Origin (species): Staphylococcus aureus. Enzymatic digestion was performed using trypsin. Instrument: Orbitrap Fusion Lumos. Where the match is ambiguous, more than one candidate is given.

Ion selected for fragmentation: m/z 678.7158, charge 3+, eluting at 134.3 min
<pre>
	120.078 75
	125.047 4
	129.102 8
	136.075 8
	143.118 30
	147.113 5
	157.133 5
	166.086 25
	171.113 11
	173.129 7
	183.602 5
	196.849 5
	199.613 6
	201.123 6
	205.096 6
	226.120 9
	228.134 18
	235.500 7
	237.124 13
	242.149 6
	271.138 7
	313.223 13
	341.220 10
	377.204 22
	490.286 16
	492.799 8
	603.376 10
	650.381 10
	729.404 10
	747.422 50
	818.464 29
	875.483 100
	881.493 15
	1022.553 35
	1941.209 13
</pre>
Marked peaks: 120.078: immonium F, 129.102: y1-H2O, 143.118: a2, 147.113: y1, 171.113: b2, 173.129: int. SI-CO, 201.123: int. SI, 205.096: int. FG, 228.134: b3, 313.223: a4, 341.220: b4, 377.204: y3, 490.286: y4, 603.376: y5, 650.381: b7-NH3, 729.404: y7-H2O, 747.422: y7, 818.464: y8, 875.483: y9, 881.493: b9-H2O, 1022.553: y10
Peptide: GLGIINVMTLFGAGSILTEK
Estimated confidence: 99%
Molecular formula: C92H156N22O27S | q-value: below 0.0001 | From protein: HPr kinase/phosphorylase (hprK, P60700) | Residues: 203-222 | Species: Staphylococcus aureus | Residues the ladder does not order: G1-L2, I5-L10, G14-S15, T18-E19